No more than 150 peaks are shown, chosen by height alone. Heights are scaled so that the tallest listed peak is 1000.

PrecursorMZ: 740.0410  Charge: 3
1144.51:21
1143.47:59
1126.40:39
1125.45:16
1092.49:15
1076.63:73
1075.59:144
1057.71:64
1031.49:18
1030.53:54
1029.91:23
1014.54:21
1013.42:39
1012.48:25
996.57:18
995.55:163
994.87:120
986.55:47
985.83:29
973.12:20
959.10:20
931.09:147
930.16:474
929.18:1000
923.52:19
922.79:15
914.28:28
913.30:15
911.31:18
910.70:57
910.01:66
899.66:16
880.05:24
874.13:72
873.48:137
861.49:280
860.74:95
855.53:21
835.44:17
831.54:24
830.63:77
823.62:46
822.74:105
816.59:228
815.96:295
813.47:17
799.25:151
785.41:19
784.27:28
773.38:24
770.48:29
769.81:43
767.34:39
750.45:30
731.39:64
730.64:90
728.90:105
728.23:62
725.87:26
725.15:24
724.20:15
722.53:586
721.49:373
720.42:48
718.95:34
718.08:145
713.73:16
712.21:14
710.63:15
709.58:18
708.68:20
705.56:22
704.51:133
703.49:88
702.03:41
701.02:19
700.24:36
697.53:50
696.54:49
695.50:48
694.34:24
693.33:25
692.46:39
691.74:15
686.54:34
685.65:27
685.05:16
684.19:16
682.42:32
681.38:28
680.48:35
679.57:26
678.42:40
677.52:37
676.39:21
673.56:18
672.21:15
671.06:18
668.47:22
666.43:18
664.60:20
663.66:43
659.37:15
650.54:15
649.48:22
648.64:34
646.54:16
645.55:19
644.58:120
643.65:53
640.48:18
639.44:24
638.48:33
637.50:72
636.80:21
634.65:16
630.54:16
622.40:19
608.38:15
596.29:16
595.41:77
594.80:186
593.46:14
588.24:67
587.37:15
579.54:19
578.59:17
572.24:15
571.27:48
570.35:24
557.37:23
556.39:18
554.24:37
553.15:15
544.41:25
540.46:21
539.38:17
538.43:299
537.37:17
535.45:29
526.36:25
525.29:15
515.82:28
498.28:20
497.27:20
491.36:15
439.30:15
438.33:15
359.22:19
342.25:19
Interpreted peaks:
750.45 y6+
1075.59 y9+
538.43 y9++
594.80 y10++
644.58 y11++
718.08 y12++
815.96 y14++
873.48 y15++
994.87 y17++
588.24 b5+
784.27 b7+
1030.53 b9+
1143.47 b10+
1031.49 b9+ M+1
1076.63 y9+ M+1
1144.51 b10+ M+1
Hits:
- DNENDPVFVIPDILPHLDR (99%)
Theoretical neutral mass: 2217.1066 Da | Matched intensity: 20% | Bond coverage: 8 of 18 | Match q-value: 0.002 | Source protein: Probable M18 family aminopeptidase 1 (apeA, P0C925) | Protein's organism: Borreliella burgdorferi | Measured neutral mass: 2217.101 Da | Specificity: one end was not made by the enzyme | Residues whose order the peaks leave open: D1-N2, E3-N4, P6-V7, P11-I13, L14-R19

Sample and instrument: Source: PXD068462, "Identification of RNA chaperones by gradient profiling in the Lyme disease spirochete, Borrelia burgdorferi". Source organism: Borreliella burgdorferi. Recorded for this sample: run type: fraction series; strain: B31-5A4; material: cell lysate; medium: BSK-II medium; extract: glycerol gradient 10-40% fraction; fraction: fraction 7. The sample was digested using trypsin. Acquired on LTQ Orbitrap Velos with CID. The fragment scans are low resolution (about ±0.5 m/z).